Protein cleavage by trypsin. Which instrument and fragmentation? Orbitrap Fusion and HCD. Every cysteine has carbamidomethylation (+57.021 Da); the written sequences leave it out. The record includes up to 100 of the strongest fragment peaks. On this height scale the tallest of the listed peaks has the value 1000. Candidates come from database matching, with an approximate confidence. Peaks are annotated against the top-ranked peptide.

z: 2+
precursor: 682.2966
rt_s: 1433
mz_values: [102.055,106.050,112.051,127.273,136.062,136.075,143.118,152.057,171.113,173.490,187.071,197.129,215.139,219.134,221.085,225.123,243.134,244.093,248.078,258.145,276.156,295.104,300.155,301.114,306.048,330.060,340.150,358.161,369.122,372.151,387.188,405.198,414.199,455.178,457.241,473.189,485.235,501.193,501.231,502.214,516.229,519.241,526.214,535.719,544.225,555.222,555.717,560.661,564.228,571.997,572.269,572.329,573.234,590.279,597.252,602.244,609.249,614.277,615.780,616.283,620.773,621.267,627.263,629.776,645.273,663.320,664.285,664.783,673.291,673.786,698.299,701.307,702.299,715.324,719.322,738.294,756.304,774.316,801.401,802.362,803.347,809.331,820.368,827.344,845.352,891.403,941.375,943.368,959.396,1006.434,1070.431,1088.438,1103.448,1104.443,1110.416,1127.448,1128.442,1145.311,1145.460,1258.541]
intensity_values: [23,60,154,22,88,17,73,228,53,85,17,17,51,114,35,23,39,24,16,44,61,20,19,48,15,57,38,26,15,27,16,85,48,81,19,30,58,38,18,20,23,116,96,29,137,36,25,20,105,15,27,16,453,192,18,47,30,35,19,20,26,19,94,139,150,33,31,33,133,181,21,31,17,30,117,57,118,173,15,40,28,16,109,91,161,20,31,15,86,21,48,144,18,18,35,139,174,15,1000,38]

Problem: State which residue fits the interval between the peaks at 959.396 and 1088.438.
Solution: Observed 129.042, residue mass 129.043, matched to glutamate (E).

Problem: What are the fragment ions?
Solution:
m/z 106.05: y(1) +S
m/z 219.13: y(2) +L
m/z 276.16: y(3) +G
m/z 405.20: y(4) +E
m/z 519.24: y(5) +N
m/z 590.28: y(6) +A
m/z 719.32: y(7) +E
m/z 820.37: y(8) +T
m/z 891.40: y(9) +A
m/z 1006.43: y(10) +D
m/z 243.13: b(2) +EL
m/z 358.16: b(3) +D
m/z 473.19: b(4) +D
m/z 544.23: b(5) +A
m/z 645.27: b(6) +T
m/z 774.32: b(7) +E
m/z 845.35: b(8) +A
m/z 959.40: b(9) +N
m/z 1088.44: b(10) +E
m/z 1145.46: b(11) +G
m/z 1258.54: b(12) +L
m/z 258.15: y(3)-H2O
m/z 387.19: y(4)-H2O
m/z 501.23: y(5)-H2O
m/z 502.21: y(5)-NH3
m/z 572.27: y(6)-H2O
m/z 701.31: y(7)-H2O
m/z 702.30: y(7)-NH3
m/z 802.36: y(8)-H2O
m/z 803.35: y(8)-NH3
m/z 1103.45: y(11)-H2O
m/z 1104.44: y(11)-NH3
m/z 225.12: b(2)-H2O
m/z 340.15: b(3)-H2O
m/z 455.18: b(4)-H2O
m/z 526.21: b(5)-H2O
m/z 627.26: b(6)-H2O
m/z 756.30: b(7)-H2O
m/z 827.34: b(8)-H2O
m/z 1070.43: b(10)-H2O
m/z 1127.45: b(11)-H2O
m/z 1128.44: b(11)-NH3
m/z 102.06: a(1)
m/z 215.14: a(2)
m/z 516.23: a(5)
m/z 673.29: p-H2O++
m/z 673.79: p-NH3++
m/z 143.12: internal GL-CO
m/z 171.11: internal GL
m/z 187.07: internal DA
m/z 244.09: internal NE
m/z 300.16: internal EGL
m/z 301.11: internal NEG
m/z 372.15: internal ANEG
m/z 414.20: internal NEGL

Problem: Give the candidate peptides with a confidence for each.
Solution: ELDDATEANEGLS
P(correct): 0.99

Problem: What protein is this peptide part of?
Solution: Myosin-10 (MYH10, P35580), residues 1906 to 1918.

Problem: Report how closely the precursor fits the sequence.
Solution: Referenced to the computed m/z of 682.2966, the error is 0.0 ppm.

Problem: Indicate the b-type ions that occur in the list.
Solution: b2, b3, b4, b5, b6, b7, b8, b9, b10, b11 and b12.